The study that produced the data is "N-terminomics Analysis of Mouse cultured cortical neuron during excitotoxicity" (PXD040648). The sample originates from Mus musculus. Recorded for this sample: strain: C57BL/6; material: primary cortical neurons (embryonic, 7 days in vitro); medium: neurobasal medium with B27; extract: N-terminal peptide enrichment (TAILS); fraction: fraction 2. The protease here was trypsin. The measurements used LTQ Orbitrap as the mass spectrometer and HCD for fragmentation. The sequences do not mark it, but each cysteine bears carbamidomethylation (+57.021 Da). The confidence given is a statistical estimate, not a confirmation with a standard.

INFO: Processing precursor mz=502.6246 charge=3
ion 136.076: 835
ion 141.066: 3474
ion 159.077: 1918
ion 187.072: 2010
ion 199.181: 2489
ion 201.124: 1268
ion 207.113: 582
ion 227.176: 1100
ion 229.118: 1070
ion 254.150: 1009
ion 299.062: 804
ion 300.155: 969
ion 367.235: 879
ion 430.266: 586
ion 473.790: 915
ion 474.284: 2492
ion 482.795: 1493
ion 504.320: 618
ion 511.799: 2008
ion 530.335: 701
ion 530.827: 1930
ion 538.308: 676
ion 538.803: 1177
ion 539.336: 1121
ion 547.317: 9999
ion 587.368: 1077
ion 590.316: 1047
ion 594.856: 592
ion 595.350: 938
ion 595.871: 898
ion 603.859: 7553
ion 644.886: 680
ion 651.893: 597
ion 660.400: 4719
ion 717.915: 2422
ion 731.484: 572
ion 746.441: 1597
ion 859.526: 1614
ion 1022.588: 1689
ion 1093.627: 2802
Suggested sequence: ADLIAYLK[Dimethyl]K[Dimethyl]ATNE
Confidence: fairly confident, 90%
Mods: dimethylation on K8 and dimethylation on K9; Formula: C69H116N16O21; Precursor mass error: +1.2 ppm; Intensity explained: 74%; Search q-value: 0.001; Source protein: Cytochrome c, somatic (Cycs, P62897); Residues: 93-105; Protein's organism: Mus musculus; Precursor neutral mass: 1504.852 Da
Peak identities:
| m/z | ion |
|---|---|
| 590.316 | y(5) |
| 746.441 | y(6) +K[Dimethyl] |
| 859.526 | y(7) +L |
| 430.266 | y(7)(2+) |
| 1022.588 | y(8) +Y |
| 511.799 | y(8)(2+) |
| 1093.627 | y(9) +A |
| 547.317 | y(9)(2+) |
| 603.859 | y(10)(2+) +I |
| 660.400 | y(11)(2+) +L |
| 717.915 | y(12)(2+) +D |
| 187.072 | b(2) +AD |
| 300.155 | b(3) +L |
| 538.308 | y(9)-H2O(2+) |
| 538.803 | y(9)-NH3(2+) |
| 594.856 | y(10)-H2O(2+) |
| 595.350 | y(10)-NH3(2+) |
| 651.893 | y(11)-NH3(2+) |
| 159.077 | a(2) |
| 199.181 | LI-CO internal |
| 201.124 | DL-CO internal |
| 227.176 | LI internal |
| 229.118 | DL internal |
| 504.320 | AYLK[Dimethyl] internal |
| 136.076 | immonium Y |